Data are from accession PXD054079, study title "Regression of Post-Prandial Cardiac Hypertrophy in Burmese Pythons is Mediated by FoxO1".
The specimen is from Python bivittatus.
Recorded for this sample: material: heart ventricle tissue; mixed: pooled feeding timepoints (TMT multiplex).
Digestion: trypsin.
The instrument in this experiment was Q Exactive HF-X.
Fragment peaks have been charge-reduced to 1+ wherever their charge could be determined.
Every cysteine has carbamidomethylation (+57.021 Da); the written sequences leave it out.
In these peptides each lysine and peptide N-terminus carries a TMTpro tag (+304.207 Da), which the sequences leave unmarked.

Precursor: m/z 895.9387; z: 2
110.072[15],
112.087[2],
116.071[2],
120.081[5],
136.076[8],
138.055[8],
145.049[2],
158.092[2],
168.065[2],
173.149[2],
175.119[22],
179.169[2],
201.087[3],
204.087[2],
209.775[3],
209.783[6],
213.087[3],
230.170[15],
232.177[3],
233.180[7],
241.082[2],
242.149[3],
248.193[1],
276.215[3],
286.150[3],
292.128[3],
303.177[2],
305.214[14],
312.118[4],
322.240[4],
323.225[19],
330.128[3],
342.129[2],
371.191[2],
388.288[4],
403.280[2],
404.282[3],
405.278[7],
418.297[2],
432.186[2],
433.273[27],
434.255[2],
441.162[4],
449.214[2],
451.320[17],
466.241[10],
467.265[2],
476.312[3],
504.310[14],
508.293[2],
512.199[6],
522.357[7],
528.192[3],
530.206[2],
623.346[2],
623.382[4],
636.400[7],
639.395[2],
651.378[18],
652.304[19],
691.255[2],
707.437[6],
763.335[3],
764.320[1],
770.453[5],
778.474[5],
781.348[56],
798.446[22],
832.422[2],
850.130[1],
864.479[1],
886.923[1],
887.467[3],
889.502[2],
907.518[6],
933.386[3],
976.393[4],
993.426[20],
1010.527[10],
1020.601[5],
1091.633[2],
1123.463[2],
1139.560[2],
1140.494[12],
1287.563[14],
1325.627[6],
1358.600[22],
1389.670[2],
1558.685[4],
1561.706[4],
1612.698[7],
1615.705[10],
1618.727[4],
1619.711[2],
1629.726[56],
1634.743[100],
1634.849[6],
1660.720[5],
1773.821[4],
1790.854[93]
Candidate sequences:
- QAFFPDEGEYQR	99%
Modified residues: only the fixed ones
Chemical formula: C75[13C]7H116N18[15N]2O25
Calculated monoisotopic mass: 1789.8596 Da
Mass error: +1.8 ppm
Bonds covered: 9 of 11
Neutral mass: 1789.863 Da
Residues whose order the peaks leave open: P5-D6, G8-E9
Fragment annotation:
1790.854 → p+
781.348 → y6+
433.273 → b1+
1358.600 → y11+
175.119 → y1+
798.446 → b4+
993.426 → y8+
652.304 → y5+
651.378 → b3+
305.214 → whole tag
1287.563 → y10+
504.310 → b2+
1140.494 → y9+
466.241 → y3+
1010.527 → b6+
136.076 → imm(Y)
405.278 → a1+
1325.627 → b9+
770.453 → a4+
120.081 → imm(F)
623.382 → a3+
976.393 → y8-NH3+
763.335 → y6-H2O+
528.192 → internal PDEGE
476.312 → a2+
286.150 → y2-NH3+
1139.560 → b7+
112.087 → imm(R-NH3)
303.177 → y2+
691.255 → internal PDEGEY
342.129 → internal PDE
158.092 → y1-NH3+
1123.463 → y9-NH3+
449.214 → y3-NH3+
764.320 → y6-NH3+
886.923 → p-H2O++